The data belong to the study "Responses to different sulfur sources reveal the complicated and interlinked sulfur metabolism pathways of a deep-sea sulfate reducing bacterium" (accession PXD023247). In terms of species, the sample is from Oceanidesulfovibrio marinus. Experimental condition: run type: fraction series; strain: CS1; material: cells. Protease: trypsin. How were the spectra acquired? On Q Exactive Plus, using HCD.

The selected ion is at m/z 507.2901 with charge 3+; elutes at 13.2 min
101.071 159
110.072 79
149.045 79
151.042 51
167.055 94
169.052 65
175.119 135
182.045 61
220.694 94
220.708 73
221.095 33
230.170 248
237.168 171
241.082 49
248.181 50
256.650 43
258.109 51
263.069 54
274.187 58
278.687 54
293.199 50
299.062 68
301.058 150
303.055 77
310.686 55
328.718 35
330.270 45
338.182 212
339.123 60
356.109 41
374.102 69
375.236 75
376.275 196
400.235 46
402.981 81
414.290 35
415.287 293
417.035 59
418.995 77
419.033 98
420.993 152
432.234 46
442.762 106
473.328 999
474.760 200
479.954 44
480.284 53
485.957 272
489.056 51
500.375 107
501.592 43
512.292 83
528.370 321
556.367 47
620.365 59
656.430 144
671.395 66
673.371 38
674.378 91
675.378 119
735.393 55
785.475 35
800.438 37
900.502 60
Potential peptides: {"K(+229.16)GLQEDM(+15.99)PK(+229.16)": 0.85}
Elemental formula: C60[13C]8H116N14[15N]2O20S
Calculated mass: 1518.8482 Da
Error: +0.2 ppm
Bonds covered: 7 of 8
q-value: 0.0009
From protein: Glycine betaine ABC transporter substrate-binding protein (DQK91_03140, A0A6P1ZJF1)
Location: 227-235
Taxon: Oceanidesulfovibrio marinus
Assignments: y2 (473.328) | b3 (528.370) | b2 (415.287) | parent-CH4SO^3+ (485.957) | cleaved tag (230.170) | y1 (376.275) | y2^2+ (237.168) | Imm-Q (101.071) | b4 (656.430) | a3 (500.375) | y4-CH4SO (671.395) | b6 (900.502) | y3 (620.365) | y4 (735.393) | y3^2+ (310.686) | y3-CH4SO^2+ (278.687) | y3-CH4SO (556.367) | a1 (330.270) | y5-CH4SO (800.438) | b4^2+ (328.718) | b5 (785.475)